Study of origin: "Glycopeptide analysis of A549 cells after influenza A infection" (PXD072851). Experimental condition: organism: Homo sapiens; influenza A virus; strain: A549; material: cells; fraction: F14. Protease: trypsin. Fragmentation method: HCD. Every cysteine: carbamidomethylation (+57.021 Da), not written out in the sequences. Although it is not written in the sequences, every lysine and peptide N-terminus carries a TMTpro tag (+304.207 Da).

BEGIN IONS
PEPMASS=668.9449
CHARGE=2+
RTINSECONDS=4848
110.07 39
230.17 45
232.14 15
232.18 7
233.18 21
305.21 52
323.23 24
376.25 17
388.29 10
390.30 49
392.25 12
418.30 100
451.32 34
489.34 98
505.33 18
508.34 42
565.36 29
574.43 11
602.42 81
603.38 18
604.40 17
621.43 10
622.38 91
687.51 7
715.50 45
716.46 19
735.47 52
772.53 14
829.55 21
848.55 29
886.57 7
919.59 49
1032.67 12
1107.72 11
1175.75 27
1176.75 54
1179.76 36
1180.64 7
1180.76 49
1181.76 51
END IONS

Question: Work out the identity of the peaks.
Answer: 451.32 [y1 +K] | 508.34 [y2 +G] | 565.36 [y3 +G] | 622.38 [y4 +G] | 735.47 [y5 +L] | 848.55 [y6 +L] | 919.59 [y7 +A] | 418.30 [b1 +I] | 489.34 [b2 +A] | 602.42 [b3 +L] | 715.50 [b4 +L] | 772.53 [b5 +G] | 829.55 [b6 +G] | 886.57 [b7 +G] | 390.30 [a1] | 574.43 [a3] | 687.51 [a4] | 305.21 [intact tag]

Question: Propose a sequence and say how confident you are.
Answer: IALLGGGK, high